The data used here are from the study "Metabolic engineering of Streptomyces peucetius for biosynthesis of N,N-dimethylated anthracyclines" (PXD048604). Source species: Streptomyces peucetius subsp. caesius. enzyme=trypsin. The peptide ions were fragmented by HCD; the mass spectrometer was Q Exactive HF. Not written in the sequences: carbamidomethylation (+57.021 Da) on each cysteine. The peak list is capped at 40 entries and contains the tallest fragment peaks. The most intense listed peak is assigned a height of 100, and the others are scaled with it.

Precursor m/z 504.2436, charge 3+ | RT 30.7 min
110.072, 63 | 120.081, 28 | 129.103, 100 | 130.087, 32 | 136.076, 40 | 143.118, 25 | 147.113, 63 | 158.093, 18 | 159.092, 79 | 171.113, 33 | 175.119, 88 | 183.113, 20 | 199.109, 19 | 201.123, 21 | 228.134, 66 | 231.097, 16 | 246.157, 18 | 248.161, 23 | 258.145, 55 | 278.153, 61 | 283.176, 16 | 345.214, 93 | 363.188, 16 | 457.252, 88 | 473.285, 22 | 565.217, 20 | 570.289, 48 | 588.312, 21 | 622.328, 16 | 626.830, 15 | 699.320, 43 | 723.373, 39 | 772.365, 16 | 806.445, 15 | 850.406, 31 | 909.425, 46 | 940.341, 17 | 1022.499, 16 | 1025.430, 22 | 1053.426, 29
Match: LGGTCLHN(-17.03)GCIPTK (prob. 70%); or something unlisted (prob. 30%)
Peak annotations:
* 110.072 = imm H
* 129.103 = y1-H2O
* 130.087 = y1-NH3
* 143.118 = a2
* 147.113 = y1
* 171.113 = b2
* 228.134 = b3
* 248.161 = y2
* 345.214 = y3
* 699.320 = y13²⁺
* 772.365 = y7
* 909.425 = y8
* 1025.430 = a10
* 1053.426 = b10